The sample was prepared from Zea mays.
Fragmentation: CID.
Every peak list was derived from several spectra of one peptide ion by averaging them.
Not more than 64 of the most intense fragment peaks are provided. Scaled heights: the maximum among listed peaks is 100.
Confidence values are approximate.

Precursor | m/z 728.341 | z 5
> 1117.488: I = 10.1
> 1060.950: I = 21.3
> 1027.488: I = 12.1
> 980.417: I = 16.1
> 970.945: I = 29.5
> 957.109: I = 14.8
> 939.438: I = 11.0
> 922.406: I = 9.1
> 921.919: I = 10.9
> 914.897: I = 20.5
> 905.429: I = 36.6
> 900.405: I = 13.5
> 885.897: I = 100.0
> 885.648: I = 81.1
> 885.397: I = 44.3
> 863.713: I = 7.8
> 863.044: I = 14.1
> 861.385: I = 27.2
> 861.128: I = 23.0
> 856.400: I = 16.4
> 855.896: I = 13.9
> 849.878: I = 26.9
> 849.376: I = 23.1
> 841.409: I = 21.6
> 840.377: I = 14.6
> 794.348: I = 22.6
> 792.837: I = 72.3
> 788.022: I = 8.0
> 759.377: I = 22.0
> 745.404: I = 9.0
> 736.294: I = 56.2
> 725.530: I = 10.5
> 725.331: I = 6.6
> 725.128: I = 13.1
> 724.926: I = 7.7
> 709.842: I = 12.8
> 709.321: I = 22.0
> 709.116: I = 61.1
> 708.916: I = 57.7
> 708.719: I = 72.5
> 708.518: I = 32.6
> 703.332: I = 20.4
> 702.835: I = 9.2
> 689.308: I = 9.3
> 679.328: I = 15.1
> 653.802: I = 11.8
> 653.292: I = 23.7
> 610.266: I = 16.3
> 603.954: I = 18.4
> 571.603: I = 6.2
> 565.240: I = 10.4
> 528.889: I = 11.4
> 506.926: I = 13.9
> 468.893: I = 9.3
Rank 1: VPC(cam)AHGFGIISHQLYEMILGHC(cam)HGEDYSNPAK [high]
Modifications: carbamidomethylation on C3 and carbamidomethylation on C22; Theoretical neutral mass: 3636.6701 Da; Matched intensity: 60%
Identified fragments:
> 1117.488: I = 10.1 "?"
> 1060.950: I = 21.3 "y18^2+"
> 1027.488: I = 12.1 "b18^2+"
> 980.417: I = 16.1 "y9"
> 970.945: I = 29.5 "b17^2+"
> 957.109: I = 14.8 "y25^3+"
> 939.438: I = 11.0 "b9"
> 922.406: I = 9.1 "?"
> 921.919: I = 10.9 "?"
> 914.897: I = 20.5 "y16^2+"
> 905.429: I = 36.6 "b16^2+"
> 900.405: I = 13.5 "y23^3+"
> 885.897: I = 100.0 "?"
> 885.648: I = 81.1 "?"
> 885.397: I = 44.3 "?"
> 863.713: I = 7.8 "?"
> 863.044: I = 14.1 "?"
> 861.385: I = 27.2 "?"
> 861.128: I = 23.0 "?"
> 856.400: I = 16.4 "?"
> 855.896: I = 13.9 "?"
> 849.878: I = 26.9 "y15^2+ 13C"
> 849.376: I = 23.1 "y15^2+"
> 841.409: I = 21.6 "?"
> 840.377: I = 14.6 "y15-H2O^2+"
> 794.348: I = 22.6 "y7"
> 792.837: I = 72.3 "y14^2+"
> 788.022: I = 8.0 "y20^3+"
> 759.377: I = 22.0 "b14^2+"
> 745.404: I = 9.0 "?"
> 736.294: I = 56.2 "y13^2+"
> 725.530: I = 10.5 "precursor-NH3^5+ 13C3"
> 725.331: I = 6.6 "precursor-NH3^5+ 13C2"
> 725.128: I = 13.1 "precursor-NH3^5+ 13C"
> 724.926: I = 7.7 "precursor-NH3^5+"
> 709.842: I = 12.8 "?"
> 709.321: I = 22.0 "?"
> 709.116: I = 61.1 "y31^5+ 13C3"
> 708.916: I = 57.7 "y31^5+ 13C2"
> 708.719: I = 72.5 "y31^5+ 13C"
> 708.518: I = 32.6 "y31^5+"
> 703.332: I = 20.4 "?"
> 702.835: I = 9.2 "b13^2+"
> 689.308: I = 9.3 "?"
> 679.328: I = 15.1 "y6"
> 653.802: I = 11.8 "?"
> 653.292: I = 23.7 "?"
> 610.266: I = 16.3 "y16^3+"
> 603.954: I = 18.4 "b16^3+"
> 571.603: I = 6.2 "?"
> 565.240: I = 10.4 "b5"
> 528.889: I = 11.4 "y14^3+"
> 506.926: I = 13.9 "?"
> 468.893: I = 9.3 "b13^3+"